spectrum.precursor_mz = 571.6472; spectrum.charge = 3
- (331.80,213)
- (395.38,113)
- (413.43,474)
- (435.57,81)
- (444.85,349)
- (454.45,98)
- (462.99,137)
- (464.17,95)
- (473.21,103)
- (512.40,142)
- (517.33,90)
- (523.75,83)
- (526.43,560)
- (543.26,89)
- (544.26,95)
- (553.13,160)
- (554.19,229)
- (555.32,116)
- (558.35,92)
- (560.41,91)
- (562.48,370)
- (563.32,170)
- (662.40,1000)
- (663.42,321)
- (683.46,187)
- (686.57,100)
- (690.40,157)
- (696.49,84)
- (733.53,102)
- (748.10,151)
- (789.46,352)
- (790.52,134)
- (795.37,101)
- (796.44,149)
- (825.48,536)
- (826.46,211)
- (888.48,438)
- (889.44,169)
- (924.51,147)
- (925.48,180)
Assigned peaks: 331.80: y6++, 395.38: b8++, 413.43: y7++, 444.85: b9++, 462.99: y8++, 512.40: y9++, 517.33: b10-H2O++, 526.43: b10++, 543.26: b6+, 662.40: y6+, 663.42: y6+ 13C, 690.40: b7+, 733.53: b14++, 789.46: b8+, 790.52: b8+ 13C, 825.48: y7+, 826.46: y7+ 13C, 888.48: b9+, 889.44: b9+ 13C, 924.51: y8+
Possible identities:
- SGPSLTFVVYPFAVTK | probable
Modified residues: none
Monoisotopic mass: 1711.9185 Da
Intensity explained: 68%

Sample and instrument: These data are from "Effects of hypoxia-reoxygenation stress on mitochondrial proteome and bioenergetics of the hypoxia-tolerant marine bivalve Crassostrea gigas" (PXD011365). Sample source (organism): Magallana gigas. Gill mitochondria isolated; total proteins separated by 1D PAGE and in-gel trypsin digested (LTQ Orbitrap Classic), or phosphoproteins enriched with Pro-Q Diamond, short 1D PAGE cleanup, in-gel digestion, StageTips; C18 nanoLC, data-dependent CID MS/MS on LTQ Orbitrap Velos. Experimental condition: material: gill mitochondria; extract: phosphoprotein-enriched mitochondrial proteins. Peptides were produced with trypsin as the protease. Fragment tolerance: 0.5 m/z.